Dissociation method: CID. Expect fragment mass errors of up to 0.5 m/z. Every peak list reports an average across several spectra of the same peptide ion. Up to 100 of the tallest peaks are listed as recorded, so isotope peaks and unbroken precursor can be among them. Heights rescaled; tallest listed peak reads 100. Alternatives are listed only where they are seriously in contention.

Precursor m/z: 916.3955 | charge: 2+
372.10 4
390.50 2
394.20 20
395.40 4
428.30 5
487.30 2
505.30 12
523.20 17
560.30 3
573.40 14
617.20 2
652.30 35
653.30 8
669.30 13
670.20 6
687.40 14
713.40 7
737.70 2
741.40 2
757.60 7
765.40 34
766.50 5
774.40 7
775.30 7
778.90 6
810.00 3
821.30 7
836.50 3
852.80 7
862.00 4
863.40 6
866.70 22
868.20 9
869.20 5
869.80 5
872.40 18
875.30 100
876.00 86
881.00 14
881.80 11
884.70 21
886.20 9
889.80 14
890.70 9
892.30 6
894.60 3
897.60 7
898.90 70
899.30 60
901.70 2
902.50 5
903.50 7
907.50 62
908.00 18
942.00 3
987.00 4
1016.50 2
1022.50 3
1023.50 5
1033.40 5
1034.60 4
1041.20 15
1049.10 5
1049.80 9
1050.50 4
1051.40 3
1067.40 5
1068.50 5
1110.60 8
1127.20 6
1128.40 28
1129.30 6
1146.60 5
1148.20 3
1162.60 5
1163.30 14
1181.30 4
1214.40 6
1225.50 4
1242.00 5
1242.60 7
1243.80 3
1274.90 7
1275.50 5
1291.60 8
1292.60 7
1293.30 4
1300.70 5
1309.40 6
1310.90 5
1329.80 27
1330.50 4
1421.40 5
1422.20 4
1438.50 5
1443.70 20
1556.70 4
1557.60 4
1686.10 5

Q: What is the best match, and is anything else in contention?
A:
1. QM[+15.9949]LNSNSEFLEEC[+57.0215]SK (99%)

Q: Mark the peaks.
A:
372.10 → b3-NH3
394.20 → y3
395.40 → y3 iso1
505.30 → y4-H2O
523.20 → y4
573.40 → b5-NH3
652.30 → y5
653.30 → y5 iso1
687.40 → b6-NH3
765.40 → y6
766.50 → y6 iso1
774.40 → b7-NH3
778.90 → y13 2+
902.50 → b8-H2O
903.50 → b8-NH3
907.50 → precursor-H2O 2+
1023.50 → y8-H2O
1041.20 → y8
1050.50 → b9-NH3
1051.40 → b9-NH3 iso1
1067.40 → b9
1110.60 → y9-H2O
1128.40 → y9
1129.30 → y9 iso1
1162.60 → b10-H2O
1225.50 → y10-NH3
1242.60 → y10
1291.60 → b11-H2O
1329.80 → y11
1438.50 → b12
1443.70 → y12
1556.70 → y13
1557.60 → y13 iso1

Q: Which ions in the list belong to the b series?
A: b9 and b12.